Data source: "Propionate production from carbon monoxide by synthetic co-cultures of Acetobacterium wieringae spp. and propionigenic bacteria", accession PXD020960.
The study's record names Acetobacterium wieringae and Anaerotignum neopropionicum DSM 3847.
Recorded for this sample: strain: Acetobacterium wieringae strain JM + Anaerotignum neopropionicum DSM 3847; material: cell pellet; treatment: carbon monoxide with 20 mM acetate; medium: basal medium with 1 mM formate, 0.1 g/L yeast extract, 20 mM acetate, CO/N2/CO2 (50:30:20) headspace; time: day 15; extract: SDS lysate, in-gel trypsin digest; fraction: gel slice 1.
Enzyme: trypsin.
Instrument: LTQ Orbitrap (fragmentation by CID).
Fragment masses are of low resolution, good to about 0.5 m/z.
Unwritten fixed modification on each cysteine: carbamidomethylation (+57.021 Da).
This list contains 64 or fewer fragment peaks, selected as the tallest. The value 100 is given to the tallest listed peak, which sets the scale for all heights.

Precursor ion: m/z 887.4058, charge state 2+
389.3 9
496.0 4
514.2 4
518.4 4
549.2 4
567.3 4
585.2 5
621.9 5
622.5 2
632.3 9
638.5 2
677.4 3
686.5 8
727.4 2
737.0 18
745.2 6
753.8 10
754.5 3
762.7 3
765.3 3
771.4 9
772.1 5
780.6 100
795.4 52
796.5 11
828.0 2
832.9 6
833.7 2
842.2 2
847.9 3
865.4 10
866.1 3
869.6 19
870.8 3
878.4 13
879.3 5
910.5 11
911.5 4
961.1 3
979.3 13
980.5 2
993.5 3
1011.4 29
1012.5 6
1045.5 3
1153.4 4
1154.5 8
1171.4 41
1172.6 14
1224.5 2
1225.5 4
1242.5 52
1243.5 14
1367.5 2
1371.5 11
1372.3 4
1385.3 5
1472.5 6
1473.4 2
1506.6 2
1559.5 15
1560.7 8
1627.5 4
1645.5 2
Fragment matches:
389.3	y4
514.2	b5-H2O
585.2	b6-H2O
621.9	y11(2+)
632.3	y6
686.5	y12(2+)
737.0	y13(2+)
745.2	b7-H2O
771.4	y14-H2O(2+)
780.6	y14(2+)
795.4	y7
796.5	y7 isotope
878.4	p-H2O(2+)
910.5	y8
911.5	y8 isotope
979.3	b9
980.5	b9 isotope
993.5	y9-H2O
1011.4	y9
1012.5	y9 isotope
1153.4	y10-H2O
1154.5	y10-NH3
1171.4	y10
1172.6	y10 isotope
1224.5	y11-H2O
1225.5	y11-NH3
1242.5	y11
1243.5	y11 isotope
1367.5	b12-H2O
1371.5	y12
1372.3	y12 isotope
1559.5	y14
1560.7	y14 isotope
1627.5	b15
Top hit: TISTEACTDYNEGGKK
Chance of being right: 99%
Modifications: only the fixed ones; Precursor mass error: +4.7 ppm; Explained intensity: 79%; Bond coverage: 11 of 15; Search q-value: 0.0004; Protein: Pyruvate, phosphate dikinase (ppdK, A0A136WJ78); Protein positions: 42-57; Protein's organism: Anaerotignum neopropionicum; Termini: one end was not made by the enzyme; Residues whose order the peaks leave open: T1-I2, N11-E12, G13-K15